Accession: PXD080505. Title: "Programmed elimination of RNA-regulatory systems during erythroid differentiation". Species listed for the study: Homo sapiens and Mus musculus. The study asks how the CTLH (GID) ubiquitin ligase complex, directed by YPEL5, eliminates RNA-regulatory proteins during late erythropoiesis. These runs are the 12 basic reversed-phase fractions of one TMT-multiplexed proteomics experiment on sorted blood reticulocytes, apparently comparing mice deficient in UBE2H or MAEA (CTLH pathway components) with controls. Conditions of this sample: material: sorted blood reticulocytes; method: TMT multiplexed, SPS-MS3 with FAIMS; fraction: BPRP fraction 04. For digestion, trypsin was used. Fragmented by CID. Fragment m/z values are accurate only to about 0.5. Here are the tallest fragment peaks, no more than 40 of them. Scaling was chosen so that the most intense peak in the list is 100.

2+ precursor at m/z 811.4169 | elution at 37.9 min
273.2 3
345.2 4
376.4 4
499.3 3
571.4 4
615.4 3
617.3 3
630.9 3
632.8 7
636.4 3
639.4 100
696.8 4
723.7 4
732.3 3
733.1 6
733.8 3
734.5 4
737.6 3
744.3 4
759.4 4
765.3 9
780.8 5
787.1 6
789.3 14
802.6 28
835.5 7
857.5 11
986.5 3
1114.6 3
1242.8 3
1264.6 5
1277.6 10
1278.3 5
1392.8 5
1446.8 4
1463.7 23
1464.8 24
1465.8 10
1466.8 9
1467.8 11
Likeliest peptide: no reliable match